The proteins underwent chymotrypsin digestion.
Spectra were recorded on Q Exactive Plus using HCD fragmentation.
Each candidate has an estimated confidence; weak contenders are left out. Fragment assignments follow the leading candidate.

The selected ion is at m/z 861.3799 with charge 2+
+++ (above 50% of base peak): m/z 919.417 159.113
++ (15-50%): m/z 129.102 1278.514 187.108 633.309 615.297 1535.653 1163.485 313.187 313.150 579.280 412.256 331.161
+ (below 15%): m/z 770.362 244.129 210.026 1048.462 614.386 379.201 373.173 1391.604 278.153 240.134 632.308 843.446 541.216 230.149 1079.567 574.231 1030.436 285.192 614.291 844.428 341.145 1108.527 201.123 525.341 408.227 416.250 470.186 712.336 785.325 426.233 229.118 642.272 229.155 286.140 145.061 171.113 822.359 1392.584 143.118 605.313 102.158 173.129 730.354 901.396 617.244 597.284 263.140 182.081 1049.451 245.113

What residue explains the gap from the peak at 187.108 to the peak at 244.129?
The interval measures 57.021 and matches glycine (G), residue mass 57.021.

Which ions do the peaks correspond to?
y2	278.153
y3	379.201
y5	579.280
y8	822.359
y9	919.417
y10	1048.462
y11	1163.485
y12	1278.514
y13	1391.604
y15	1535.653
b2	187.108
b3	244.129
b4	331.161
b4-H2O	313.150
b5-H2O	426.233
b8-H2O	785.325
a2	159.113
GS internal	145.061
SL-CO internal	173.129
SL internal	201.123
LD internal	229.118
TK internal	230.149
EPGG internal	341.145
GSLD internal	373.173

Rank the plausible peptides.
SVGSLDDEPGGEAETKM
Confidence in the match: 0.99

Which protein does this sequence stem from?
Elongation factor Ts, mitochondrial (TSFM, P43897), residues 267 to 283.